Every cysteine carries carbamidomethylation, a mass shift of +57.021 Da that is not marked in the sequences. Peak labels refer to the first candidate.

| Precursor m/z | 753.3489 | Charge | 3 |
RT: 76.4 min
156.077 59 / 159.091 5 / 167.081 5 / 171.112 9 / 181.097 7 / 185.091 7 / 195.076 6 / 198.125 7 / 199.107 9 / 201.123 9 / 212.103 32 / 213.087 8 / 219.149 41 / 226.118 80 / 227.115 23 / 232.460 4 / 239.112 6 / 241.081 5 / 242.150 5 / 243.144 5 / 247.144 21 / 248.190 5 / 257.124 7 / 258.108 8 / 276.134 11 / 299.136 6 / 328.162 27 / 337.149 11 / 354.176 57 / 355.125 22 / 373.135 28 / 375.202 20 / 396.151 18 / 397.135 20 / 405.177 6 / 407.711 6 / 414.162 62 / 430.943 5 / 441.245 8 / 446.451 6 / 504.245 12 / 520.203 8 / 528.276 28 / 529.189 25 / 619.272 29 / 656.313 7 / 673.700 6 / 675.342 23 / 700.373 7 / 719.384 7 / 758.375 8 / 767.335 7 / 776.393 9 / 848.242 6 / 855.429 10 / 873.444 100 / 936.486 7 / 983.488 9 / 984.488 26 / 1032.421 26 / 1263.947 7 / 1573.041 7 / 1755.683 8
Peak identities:
156.077: y1
171.112: internal PT-28
181.097: internal PT-18
185.091: internal DP-28
198.125: internal PQ-28
199.107: internal PT
201.123: internal SL
212.103: internal PN
213.087: internal DP
219.149: a2
226.118: internal PQ
227.115: y2
247.144: b2
257.124: internal QQ
258.108: internal QE
276.134: internal FQ
299.136: internal PNS
328.162: y3
354.176: internal PQQ
355.125: internal QED-18
373.135: internal QED
375.202: b3
405.177: internal FQE
414.162: internal DPNS
441.245: y4
504.245: b4
520.203: internal FQED
528.276: y5
619.272: b5
675.342: y6
758.375: y7-18
776.393: y7
855.429: y8-18
873.444: y8
983.488: y9-18
1032.421: b9
Suggested sequence: VFQEDPNSDPQQPTFSLTAH
Match confidence: 99%
Competing matches: -
Modifications: none
Calculated mass: 2257.0287 Da
Intensity explained: 78%
Protein: Probable cytosolic iron-sulfur protein assembly protein CIAO1 (CIAO1, O76071)
Species: Homo sapiens
Order not shown by the fragments: V1-F2, P6-D9, P10-Q12

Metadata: Organism of origin: Homo sapiens. The sample: material: cultured cells; fraction: HILIC fraction 12. Method used for fragmentation: HCD.